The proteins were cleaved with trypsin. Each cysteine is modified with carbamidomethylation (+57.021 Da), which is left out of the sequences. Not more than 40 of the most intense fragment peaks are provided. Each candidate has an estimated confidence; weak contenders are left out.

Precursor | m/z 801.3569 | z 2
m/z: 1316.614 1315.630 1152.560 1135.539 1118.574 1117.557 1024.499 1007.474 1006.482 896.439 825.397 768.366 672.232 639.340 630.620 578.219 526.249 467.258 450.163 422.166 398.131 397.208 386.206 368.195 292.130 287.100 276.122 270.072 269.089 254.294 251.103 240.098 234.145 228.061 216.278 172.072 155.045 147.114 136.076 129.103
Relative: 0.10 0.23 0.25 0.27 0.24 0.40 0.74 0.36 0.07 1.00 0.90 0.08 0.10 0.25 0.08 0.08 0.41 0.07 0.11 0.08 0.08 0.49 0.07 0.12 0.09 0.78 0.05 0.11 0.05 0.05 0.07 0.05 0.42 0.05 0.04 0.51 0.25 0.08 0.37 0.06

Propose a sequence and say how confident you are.
1) NGDYQQAGEIEYSK 99%

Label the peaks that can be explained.
896.439: y8, 825.397: y7, 287.100: b3, 1024.499: y9, 172.072: b2, 397.208: y3, 234.145: y2, 526.249: y4, 136.076: Imm-Y, 1007.474: y9-NH3, 1135.539: y10-NH3, 1152.560: y10, 639.340: y5, 155.045: b2-NH3, 1315.630: y11, 270.072: b3-NH3, 450.163: b4, 292.130: internal-YQ, 578.219: b5, 147.114: y1, 422.166: a4, 768.366: y6, 1006.482: y9-H2O, 251.103: internal-YS, 129.103: y1-H2O, 269.089: b3-H2O

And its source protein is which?
Chaperone protein ClpB (clpB, P71404, Helicobacter pylori), residues 489 to 502.

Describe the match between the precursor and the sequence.
Theoretical m/z 801.3575; mass error -0.8 ppm.

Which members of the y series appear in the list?
y1, y2, y3, y4, y5, y6, y7, y8, y9, y10 and y11.

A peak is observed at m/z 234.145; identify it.
Assignment for m/z 234.145: y2, i.e. the last 2 residues (SK), charge 1+.